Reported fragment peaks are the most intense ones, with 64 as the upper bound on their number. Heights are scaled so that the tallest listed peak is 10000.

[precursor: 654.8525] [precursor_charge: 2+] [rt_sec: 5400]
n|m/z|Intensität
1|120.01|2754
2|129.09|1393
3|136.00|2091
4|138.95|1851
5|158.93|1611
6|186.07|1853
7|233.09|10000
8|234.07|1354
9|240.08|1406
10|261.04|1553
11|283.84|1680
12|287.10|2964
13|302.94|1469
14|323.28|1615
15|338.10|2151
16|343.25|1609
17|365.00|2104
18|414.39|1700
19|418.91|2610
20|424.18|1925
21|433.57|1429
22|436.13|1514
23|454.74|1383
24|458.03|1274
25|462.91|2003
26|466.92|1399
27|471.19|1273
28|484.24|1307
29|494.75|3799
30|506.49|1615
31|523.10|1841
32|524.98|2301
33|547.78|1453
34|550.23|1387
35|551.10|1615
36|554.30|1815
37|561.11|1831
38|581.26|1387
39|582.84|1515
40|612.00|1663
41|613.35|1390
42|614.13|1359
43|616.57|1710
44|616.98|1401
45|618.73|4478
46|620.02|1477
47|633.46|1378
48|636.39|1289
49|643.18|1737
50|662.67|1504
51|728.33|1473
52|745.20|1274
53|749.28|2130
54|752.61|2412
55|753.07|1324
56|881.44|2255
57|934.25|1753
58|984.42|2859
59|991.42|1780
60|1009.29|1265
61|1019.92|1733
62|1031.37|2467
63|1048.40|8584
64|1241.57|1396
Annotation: 365.00 -> y3 +AM(+15.99)K, 436.13 -> y4 +A, 749.28 -> y7 +SLL, 934.25 -> y9 +GQ, 991.42 -> y10 +G, 1048.40 -> y11 +G, 581.26 -> y12²⁺ +L, 261.04 -> b2 +FL, 1031.37 -> y11-NH3, 233.09 -> a2
Best match: FLGGGQSLLAAM(+15.99)K - very strong, 99%
Modifications: oxidation on M12
Elemental formula: C58H97N15O17S
Monoisotopic mass: 1307.6908 Da
Share of listed intensity explained: 26%
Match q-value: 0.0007
Order not shown by the fragments: G5-Q6, S7-L9, A11-K13

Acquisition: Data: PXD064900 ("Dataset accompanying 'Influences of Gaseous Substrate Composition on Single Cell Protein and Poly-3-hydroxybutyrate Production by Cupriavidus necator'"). Taxon: Cupriavidus necator H16. Sample conditions: strain: H16 (ATCC 17699); material: cell pellet; medium: defined minimal medium DSM 55 modified. The digestion used trypsin. Instrument | Orbitrap Fusion Lumos. Fragments were measured at unit resolution, so match them within 0.5 m/z.